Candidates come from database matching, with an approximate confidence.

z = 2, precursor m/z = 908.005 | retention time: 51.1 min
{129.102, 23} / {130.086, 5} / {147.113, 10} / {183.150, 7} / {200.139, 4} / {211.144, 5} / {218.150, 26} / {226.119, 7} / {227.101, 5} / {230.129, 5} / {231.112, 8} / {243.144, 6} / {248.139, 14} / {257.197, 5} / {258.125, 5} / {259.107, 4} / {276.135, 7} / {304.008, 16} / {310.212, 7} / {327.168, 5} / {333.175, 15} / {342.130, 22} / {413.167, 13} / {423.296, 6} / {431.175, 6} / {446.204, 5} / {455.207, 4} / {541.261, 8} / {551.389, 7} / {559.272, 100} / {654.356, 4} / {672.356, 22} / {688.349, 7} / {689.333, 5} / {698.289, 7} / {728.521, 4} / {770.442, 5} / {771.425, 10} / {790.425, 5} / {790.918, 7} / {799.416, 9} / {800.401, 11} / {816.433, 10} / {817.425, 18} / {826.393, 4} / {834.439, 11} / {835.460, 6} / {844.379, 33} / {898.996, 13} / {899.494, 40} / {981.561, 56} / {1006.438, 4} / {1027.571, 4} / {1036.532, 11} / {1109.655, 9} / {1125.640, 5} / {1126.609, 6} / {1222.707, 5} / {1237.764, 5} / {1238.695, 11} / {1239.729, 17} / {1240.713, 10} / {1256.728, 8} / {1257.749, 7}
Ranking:
  QFSTNKKPIVLPEDAK, probability 0.99
Modified residues: none | Cleavages seen: 9 of 15 | Stretches of unproven order: Q1-F2, S3-K6, P8-I9, P12-E13
Matched peaks: y1-18 129.102; y1-17 130.086; y1 147.113; internal PI-28 183.150; y2-18 200.139; internal PI 211.144; y2 218.150; internal PE 227.101; internal NK 243.144; a2 248.139; internal KK 257.197; b2-18 258.125; b2-17 259.107; b2 276.135; internal PIV 310.212; y3 333.175; internal PED 342.130; internal PEDA 413.167; internal PIVL 423.296; b4-18 446.204; y5-18 541.261; y5 559.272; y6 672.356; y14^2 770.442; y7 771.425; b14-18^2 790.425; b14-17^2 790.918; b7-18 816.433; b7-17 817.425; b7 834.439; y15-17^2 835.460; precursor-18^2 898.996; precursor-17^2 899.494; y9 981.561; y10 1109.655; b10-18 1125.640; b11 1256.728

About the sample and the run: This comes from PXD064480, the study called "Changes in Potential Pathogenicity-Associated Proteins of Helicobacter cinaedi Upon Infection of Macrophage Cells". The analysed material came from Helicobacter cinaedi CCUG 18818 = ATCC BAA-847. Sample conditions: strain: ATCC BAA-847. Protease for the digest: trypsin. Mass spectrometer used: Q Exactive HF.